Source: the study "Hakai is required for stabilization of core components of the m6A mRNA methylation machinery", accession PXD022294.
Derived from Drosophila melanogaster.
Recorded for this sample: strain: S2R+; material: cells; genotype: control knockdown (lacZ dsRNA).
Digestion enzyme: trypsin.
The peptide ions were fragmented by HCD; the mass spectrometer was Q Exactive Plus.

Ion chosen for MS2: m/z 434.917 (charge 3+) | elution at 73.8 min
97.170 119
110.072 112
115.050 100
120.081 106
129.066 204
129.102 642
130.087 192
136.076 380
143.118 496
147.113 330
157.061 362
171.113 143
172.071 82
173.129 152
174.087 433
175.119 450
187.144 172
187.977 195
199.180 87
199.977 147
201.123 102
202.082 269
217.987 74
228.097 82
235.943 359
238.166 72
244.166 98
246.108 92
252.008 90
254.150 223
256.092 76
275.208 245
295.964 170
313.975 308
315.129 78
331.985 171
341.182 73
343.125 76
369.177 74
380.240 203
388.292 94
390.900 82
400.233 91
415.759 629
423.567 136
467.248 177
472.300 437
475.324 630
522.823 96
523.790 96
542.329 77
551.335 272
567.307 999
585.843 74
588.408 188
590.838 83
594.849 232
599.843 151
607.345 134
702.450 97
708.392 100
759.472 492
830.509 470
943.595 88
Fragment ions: internal AG (129.066), y1-18 (129.102), y1-17 (130.087), y1 (147.113), internal GN (172.071), internal IS-28 (173.129), a2 (174.087), internal IS (201.123), b2 (202.082), internal SGT-18 (228.097), y4(2+) (238.166), internal SGT (246.108), y2 (275.208), b4-17 (343.125), y7(2+) (380.240), y3 (388.292), y8(2+) (415.759), y9(2+) (472.300), y4 (475.324), y10(2+) (522.823), y11-18(2+) (542.329), y11(2+) (551.335), y12-18(2+) (585.843), y5 (588.408), y12(2+) (594.849), y6 (702.450), y7 (759.472), y8 (830.509), y9 (943.595)
Candidate sequences: {"NSGTLAGNISIKK": "99%"}
Molecular formula: C55H99N17O19
Theoretical neutral mass: 1301.7303 Da
Explained intensity: 51%
Bond coverage: 12 of 12
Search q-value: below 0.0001
Neutral mass: 1301.729 Da
Order not fixed by the main ion series: none